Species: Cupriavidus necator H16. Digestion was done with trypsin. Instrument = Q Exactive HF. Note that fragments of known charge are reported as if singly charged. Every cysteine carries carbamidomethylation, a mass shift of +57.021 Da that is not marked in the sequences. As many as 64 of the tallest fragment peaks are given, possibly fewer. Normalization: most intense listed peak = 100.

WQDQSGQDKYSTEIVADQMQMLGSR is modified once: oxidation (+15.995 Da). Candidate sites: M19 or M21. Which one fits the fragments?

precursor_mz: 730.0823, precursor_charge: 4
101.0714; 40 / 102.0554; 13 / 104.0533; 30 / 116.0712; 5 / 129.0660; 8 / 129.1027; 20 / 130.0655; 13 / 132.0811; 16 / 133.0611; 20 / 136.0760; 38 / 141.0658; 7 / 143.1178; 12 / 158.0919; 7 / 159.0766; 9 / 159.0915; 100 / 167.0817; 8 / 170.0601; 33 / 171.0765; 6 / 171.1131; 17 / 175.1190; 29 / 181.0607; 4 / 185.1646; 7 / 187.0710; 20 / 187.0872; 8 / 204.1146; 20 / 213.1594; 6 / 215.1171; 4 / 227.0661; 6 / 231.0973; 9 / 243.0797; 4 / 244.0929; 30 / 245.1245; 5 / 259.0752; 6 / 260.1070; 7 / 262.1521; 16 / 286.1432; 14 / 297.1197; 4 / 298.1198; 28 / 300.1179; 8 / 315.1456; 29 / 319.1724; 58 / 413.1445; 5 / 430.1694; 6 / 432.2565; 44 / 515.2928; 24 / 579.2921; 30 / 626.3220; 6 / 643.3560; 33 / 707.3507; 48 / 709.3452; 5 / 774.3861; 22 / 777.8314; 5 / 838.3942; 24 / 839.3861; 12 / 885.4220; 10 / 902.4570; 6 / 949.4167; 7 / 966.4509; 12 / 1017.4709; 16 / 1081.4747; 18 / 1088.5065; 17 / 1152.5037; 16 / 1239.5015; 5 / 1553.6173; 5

The modification is placed on M21, which gives WQDQSGQDKYSTEIVADQMQM(ox)LGSR. A modification at M21 accounts for y5 at 579.2921 and y6 at 707.3507, whereas one at M19 does not.

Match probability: 99%
Fragment ions: 101.0714: imm Q, 102.0554: imm E, 104.0533: imm M, 136.0760: imm Y, 143.1178: internal-VA-CO, 158.0919: y1-NH3, 159.0766: internal-AD-CO, 159.0915: imm W, 171.1131: internal-VA, 175.1190: y1, 185.1646: internal-IV-CO, 187.0710: internal-AD, 213.1594: internal-IV, 231.0973: internal-TE, 244.0929: internal-QD, 245.1245: y2-NH3, 260.1070: internal-QM, 262.1521: y2, 298.1198: b2-NH3, 315.1456: b2, 319.1724: y3, 413.1445: b3-NH3, 430.1694: b3, 432.2565: y4, 515.2928: y5-CH4SO, 579.2921: y5, 643.3560: y6-CH4SO, 707.3507: y6, 838.3942: y7, 902.4570: y8-CH4SO, 949.4167: y8-NH3, 966.4509: y8, 1081.4747: y9, 1152.5037: y10